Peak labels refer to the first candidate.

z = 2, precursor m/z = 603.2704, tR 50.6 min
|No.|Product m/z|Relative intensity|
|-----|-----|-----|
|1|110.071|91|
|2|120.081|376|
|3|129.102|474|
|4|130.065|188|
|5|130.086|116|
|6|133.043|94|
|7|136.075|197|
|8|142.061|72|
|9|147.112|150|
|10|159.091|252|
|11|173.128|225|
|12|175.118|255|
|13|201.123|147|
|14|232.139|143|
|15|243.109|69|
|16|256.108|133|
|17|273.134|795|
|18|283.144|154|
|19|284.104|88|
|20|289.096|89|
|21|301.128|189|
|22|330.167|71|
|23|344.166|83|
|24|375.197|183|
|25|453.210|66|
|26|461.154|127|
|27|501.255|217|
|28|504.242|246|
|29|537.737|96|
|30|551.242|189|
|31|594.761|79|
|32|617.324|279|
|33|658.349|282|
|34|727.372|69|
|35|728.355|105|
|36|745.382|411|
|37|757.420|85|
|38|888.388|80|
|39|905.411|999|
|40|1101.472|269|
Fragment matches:
175.118  y1+
375.197  y3+
504.242  y4+
617.324  y5+
745.382  y6+
905.411  y7+
453.210  y7++
301.128  b2+
461.154  b3+
727.372  y6-H2O+
728.355  y6-NH3+
888.388  y7-NH3+
537.737  y8-NH3++
284.104  b2-NH3+
273.134  a2+
594.761  parent-NH3++
289.096  internal-C[+57.0215]Q
133.043  imm. C(cam)
159.091  imm. W
Best hit: NWC[+57.0215]QIEAER (99%)
PTMs: carbamidomethylation on C3
Explained intensity: 55%
Source protein: J domain-containing protein (AXG93_684s1160, A0A176W703)
Protein positions: 159-167
Protein's organism: Marchantia polymorpha
Stretches of unproven order: N1-W2, A7-E8

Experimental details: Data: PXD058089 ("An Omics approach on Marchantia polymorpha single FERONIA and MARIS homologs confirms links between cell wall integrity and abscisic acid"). Derived from Marchantia polymorpha. Digested with trypsin. Acquisition details: instrument Q Exactive Plus, fragmentation HCD.